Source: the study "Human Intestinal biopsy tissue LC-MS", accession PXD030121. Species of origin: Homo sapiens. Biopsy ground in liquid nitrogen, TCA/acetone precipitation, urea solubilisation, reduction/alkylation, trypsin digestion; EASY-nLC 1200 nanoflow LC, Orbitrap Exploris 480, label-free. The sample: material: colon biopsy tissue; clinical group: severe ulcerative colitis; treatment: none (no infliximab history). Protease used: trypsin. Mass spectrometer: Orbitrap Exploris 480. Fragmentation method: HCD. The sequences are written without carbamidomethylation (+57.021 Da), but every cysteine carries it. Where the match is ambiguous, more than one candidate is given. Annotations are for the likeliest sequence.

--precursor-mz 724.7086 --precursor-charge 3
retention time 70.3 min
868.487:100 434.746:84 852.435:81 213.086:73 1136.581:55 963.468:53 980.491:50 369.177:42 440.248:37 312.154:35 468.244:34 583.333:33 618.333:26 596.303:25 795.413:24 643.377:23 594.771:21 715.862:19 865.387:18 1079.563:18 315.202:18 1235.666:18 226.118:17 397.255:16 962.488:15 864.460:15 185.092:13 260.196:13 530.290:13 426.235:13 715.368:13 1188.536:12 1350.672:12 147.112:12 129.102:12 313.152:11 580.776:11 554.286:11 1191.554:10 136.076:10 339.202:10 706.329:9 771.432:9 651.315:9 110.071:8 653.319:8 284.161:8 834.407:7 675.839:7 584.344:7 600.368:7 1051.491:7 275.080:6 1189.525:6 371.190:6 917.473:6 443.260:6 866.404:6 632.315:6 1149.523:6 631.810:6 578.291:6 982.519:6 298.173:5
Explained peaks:
y(1)-H2O	129.10
y(1)	147.11
b(2)-H2O	185.09
CGG internal	275.08
b(3)-H2O	298.17
SQP internal	313.15
y(3)	315.20
LPQ internal	339.20
y(4)-NH3	426.24
y(8)^2+	434.75
y(4)	443.26
y(5)	530.29
b(5)	600.37
y(6)	643.38
y(7)	771.43
y(8)	868.49
b(8)	917.47
b(11)	1191.55
Possible sequences: {"TTLLK(+43.01)MADCGGLPQISQPAK": "high"}
Modified residues: carbamylation on K5 | Theoretical neutral mass: 2171.1079 Da | Share of listed intensity explained: 28% | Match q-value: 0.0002 | Protein match: Protein NDRG1 (NDRG1, Q92597) | Taxon: Homo sapiens | Neutral mass: 2171.104 Da | Order not shown by the fragments: T1-K5, M6-D8, C9-G11, P18-A19